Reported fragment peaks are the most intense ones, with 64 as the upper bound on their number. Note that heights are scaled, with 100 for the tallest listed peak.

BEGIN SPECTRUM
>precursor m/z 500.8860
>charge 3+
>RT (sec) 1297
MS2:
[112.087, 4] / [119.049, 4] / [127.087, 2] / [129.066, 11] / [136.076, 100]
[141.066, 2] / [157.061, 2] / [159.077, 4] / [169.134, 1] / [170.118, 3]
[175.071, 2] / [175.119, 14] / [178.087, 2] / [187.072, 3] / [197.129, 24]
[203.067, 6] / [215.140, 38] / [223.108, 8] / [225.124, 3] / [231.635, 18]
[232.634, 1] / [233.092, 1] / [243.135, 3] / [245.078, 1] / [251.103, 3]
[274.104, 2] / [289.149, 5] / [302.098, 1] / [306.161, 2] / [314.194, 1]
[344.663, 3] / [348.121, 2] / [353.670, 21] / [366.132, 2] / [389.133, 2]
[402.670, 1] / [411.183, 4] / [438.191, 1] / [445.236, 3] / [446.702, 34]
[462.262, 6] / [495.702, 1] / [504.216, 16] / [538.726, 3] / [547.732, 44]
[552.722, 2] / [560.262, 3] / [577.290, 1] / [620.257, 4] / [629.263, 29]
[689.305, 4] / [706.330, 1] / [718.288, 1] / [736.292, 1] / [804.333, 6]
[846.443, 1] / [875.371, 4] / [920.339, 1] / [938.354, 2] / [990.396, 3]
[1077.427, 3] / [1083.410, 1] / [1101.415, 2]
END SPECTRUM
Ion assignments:
  112.09 imm R-NH3
  136.08 imm Y
  159.08 internal-DA-CO
  175.07 internal-SD-CO
  175.12 y1+
  187.07 internal-DA
  203.07 internal-SD
  215.14 a2+
  223.11 internal-YS-CO
  225.12 b2-H2O+
  231.64 y3++
  233.09 internal-YS-H2O
  243.14 b2+
  245.08 internal-DE
  251.10 internal-YS
  274.10 internal-SDA
  289.15 y4++
  302.10 internal-DAD
  314.19 y2-NH3+
  344.66 y5-H2O++
  348.12 internal-YSD-H2O
  353.67 y5++
  366.13 internal-YSD
  389.13 internal-SDAD
  402.67 y6-NH3++
  411.18 y6++
  438.19 y7-NH3++
  445.24 y3-NH3+
  446.70 y7++
  462.26 y3+
  495.70 y8-NH3++
  504.22 y8++
  538.73 y9-H2O++
  547.73 y9++
  560.26 y4-NH3+
  577.29 y4+
  620.26 y10-H2O++
  629.26 y10++
  689.31 y5-NH3+
  706.33 y5+
  804.33 y6-NH3+
  875.37 y7-NH3+
  990.40 y8-NH3+
  1077.43 y9-NH3+
Putative peptide: EIYSDADEDMRR picked at isotope +1 - confident, 99%
Modified residues: none
Monoisotopic mass: 1498.6358 Da
Explained intensity: 86%
Bond coverage: 9 of 11
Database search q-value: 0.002
Observed mass: 1499.636 Da (M+1 peak)

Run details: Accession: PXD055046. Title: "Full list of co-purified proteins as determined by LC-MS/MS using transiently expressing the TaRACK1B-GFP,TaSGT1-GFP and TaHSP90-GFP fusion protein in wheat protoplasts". The biological material was derived from Triticum aestivum. Sample conditions: material: protoplasts; genotype: transient expression of TaSGT1-GFP; treatment: bait TaSGT1-GFP; time: 16 h after transfection; extract: immunoprecipitation eluate. Digestion: trypsin. Fragmentation technique: HCD.